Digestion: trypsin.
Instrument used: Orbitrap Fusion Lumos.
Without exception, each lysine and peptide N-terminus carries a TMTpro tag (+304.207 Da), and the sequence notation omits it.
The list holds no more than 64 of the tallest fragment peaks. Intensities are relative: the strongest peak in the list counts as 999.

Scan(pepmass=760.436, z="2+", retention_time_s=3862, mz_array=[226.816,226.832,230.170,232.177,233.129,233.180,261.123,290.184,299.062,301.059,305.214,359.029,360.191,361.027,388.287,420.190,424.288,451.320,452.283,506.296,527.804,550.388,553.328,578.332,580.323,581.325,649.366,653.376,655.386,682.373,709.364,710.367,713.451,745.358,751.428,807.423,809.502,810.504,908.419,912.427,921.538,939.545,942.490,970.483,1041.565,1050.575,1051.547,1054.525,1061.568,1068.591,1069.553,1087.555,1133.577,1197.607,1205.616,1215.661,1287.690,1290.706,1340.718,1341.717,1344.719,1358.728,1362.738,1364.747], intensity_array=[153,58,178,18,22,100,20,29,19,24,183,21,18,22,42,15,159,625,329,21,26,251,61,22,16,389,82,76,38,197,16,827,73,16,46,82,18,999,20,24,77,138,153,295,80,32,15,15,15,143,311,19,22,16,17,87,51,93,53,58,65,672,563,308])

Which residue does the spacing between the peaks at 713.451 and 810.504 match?
The residue matching the gap of 97.053 is proline (P), residue mass 97.053.

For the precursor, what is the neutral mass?
Computed: 1518.857 Da. Method: (m/z − 1.00728) × 2.

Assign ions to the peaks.
internal PY-CO (233.129), internal PY (261.123), tag ion (305.214), internal PYV (360.191), a1 (424.288), y1 (451.320), b1 (452.283), y2 (550.388), a2 (553.328), b2 (581.325), a3 (682.373), b3 (710.367), y3 (713.451), precursor-H2O++ (751.428), b4 (807.423), y4 (810.504), y5-H2O (921.538), y5 (939.545), a5 (942.490), b5 (970.483), y6-H2O (1050.575), b6-H2O (1051.547), y6 (1068.591), b6 (1069.553)

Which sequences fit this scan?
FEEPYVK (confident)